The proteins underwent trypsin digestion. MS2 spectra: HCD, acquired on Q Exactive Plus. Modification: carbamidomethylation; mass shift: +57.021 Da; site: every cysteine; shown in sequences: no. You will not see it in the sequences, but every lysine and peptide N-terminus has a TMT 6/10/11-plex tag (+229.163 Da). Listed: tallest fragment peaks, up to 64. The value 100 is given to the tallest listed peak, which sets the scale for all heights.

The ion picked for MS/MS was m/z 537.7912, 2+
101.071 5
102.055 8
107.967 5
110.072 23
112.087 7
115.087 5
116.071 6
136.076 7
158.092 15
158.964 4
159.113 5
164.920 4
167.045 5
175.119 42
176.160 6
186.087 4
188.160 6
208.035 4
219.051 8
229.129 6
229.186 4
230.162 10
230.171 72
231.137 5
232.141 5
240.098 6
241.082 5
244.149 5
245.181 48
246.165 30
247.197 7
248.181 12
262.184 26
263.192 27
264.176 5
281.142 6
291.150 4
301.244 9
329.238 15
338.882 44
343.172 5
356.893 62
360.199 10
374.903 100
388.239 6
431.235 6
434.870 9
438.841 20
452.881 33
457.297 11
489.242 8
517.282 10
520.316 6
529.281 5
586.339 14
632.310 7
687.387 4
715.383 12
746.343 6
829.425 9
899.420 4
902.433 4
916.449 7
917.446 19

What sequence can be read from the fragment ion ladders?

The precursor has m/z 537.7912 and charge 2+, which gives a neutral mass of 1073.568 Da.

y ions, from the C-terminus, starting at water plus a proton (19.018):
y1 175.119: +156.101 = R
y3 360.199: +185.080 = a gap consistent with A + N, or G + Q
y4 489.242: +129.043 = E
y6 746.343: +257.101 = a gap consistent with A + W, or C(+57.02) + P, or E + Q
Gap from the last y ion to MH+: 328.23 = V with the terminal +229.16

The b-ion series, read from the N-terminus, with a start of 1.007 (one proton):
b1 329.238: +328.231 = V with the terminal +229.16
b2 457.297: +128.059 = Q
b3 586.339: +129.042 = E
b4 715.383: +129.044 = E
b5 829.425: +114.042 = N
From the last b ion to the whole peptide (MH+ - H2O): 227.14 = a gap consistent with A + R, or L/I + N, or Q + V

Across the two ladders, b 829.425 to the complement of y 175.119: 71.04 = A

The peptide comes out as VQEENAR, calculated mass 1073.567 Da.

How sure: almost certain
Fragment ions:
175.119	y1
360.199	y3
489.242	y4
746.343	y6
329.238	b1
457.297	b2
586.339	b3
715.383	b4
829.425	b5
158.092	y1-NH3
229.129	y2-NH3
343.172	y3-NH3
301.244	a1
687.387	a4
529.281	prec-NH3^2+
101.071	immonium Q
102.055	immonium E
112.087	immonium R-NH3
230.171	whole tag